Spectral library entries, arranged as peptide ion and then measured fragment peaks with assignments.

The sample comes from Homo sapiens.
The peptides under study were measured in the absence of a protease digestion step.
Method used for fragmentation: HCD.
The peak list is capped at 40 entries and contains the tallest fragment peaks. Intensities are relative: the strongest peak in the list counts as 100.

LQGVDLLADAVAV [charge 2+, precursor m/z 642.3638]
112.076 30
118.086 32 y1+
138.091 38
143.118 20
164.107 42
171.113 19 y2-H2O+
178.257 81
178.277 18
189.124 100 y2+
190.123 30
195.114 21
242.150 20 b2+
361.224 19
370.222 38
382.237 22
398.242 17 b4+
405.742 21
406.250 17
411.258 33
434.274 19
442.275 23
443.272 20
448.277 30
458.290 17
460.287 20
477.298 25
483.700 22
498.299 26
499.311 17
503.314 17
531.330 18
536.336 20
540.340 20
573.862 18
574.355 20
585.696 17
626.356 47 b6+
739.431 27 b7+
925.491 65 b9+
996.539 33 b10+
Chance of being right: 99%

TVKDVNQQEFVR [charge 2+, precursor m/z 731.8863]
129.102 69
173.129 54 a2+
175.119 15 y1+
178.252 9
178.271 13
201.123 15 b2+
226.118 6
244.130 6 internal-KD
343.199 8 internal-VKD
369.140 6
371.191 5
387.152 6
421.258 11 y3+
444.246 21 b4+
470.264 7
482.225 5
500.236 10
543.318 8 b5+
550.300 10 y4+
584.280 11
622.829 5 y10-H2O++
623.314 8 y10-NH3++
623.822 9
631.828 88 y10++
638.802 5
678.357 16 y5+
681.360 6 y11++
695.456 5
713.461 54
722.882 8 parent-H2O++
723.376 9 parent-NH3++
806.415 16 y6+
920.458 52 y7+
1019.526 48 y8+
1117.520 5 y9-NH3+
1134.555 100 y9+
1145.526 5
1245.619 6 y10-NH3+
1246.632 6 y10-NH3+ isotope
1262.649 50 y10+
Chance of being right: 99%

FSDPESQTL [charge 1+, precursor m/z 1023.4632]
120.081 29 Imm-F
138.055 17
178.253 14
178.273 13
199.107 31
213.087 20
216.098 46
227.103 100
233.150 15 y2+
244.130 13
296.124 35 internal-PES-H2O
314.135 48 internal-PES
317.146 19 internal-SQT
331.162 23
332.126 24
342.132 23 internal-DPE
343.199 14 y3-H2O+
345.146 13
350.135 32 b3+
411.151 21
424.185 25
428.180 13
429.162 21 internal-SDPE
431.213 13 y4-NH3+
442.193 50 internal-PESQ
525.234 28
543.244 13 internal-PESQT
576.229 22 b5+
645.255 16 b6-H2O+
647.310 12
656.331 29 y6-H2O+
657.315 14 y6-NH3+
663.265 21 b6+
674.334 52 y6+
773.311 16 b7-H2O+
791.322 16 b7+
947.594 47
977.614 13
1004.655 34
1005.611 34
Chance of being right: 99%

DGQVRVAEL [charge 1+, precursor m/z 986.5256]
146.553 5
146.567 3
178.263 4
186.088 2 internal-GQ
190.083 2
239.150 2
283.106 2
301.115 16 b3+
338.219 2
400.183 4 b4+
424.232 2
441.262 3
522.231 2
539.257 7 b5-NH3+
556.284 10 b5+
570.326 5 y5-NH3+
587.351 2 y5+
595.313 2
610.329 3
621.302 2
627.362 2 a6+
638.326 7 b6-NH3+
655.351 2 b6+
686.417 2 y6+
709.364 4 b7-NH3+
720.363 2
726.387 2 b7+
740.404 3
744.392 2
758.419 10
827.435 5 a8+
838.401 3 b8-NH3+
855.432 15 b8+
856.414 2
871.499 100 y8+
873.442 48
901.518 2
925.511 3
968.516 7 parent-H2O+
969.498 13 parent-NH3+
Chance of being right: 99%

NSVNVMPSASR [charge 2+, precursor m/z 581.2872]
110.071 11
120.081 12
129.102 21
136.076 18
146.560 13
147.113 8
174.088 9 a2+
175.119 9 y1+
178.262 62
184.072 8 b2-H2O+
187.107 9 internal-SV
201.124 11
202.082 28 b2+
214.118 13 internal-VN
235.109 8
244.166 38
269.334 8
283.141 17 b3-H2O+
301.151 18 b3+
398.167 9 b4-NH3+
415.196 13 b4+
480.204 11
514.259 8 b5+
517.273 71 y5+
518.284 8
545.714 8
549.307 36
553.342 10
563.309 13
571.793 9
589.869 9
648.313 50 y6+
743.404 15
744.407 30
747.385 29 y7+
861.425 100 y8+
918.475 56
960.485 24 y9+
976.544 11
1159.653 8
Chance of being right: 99%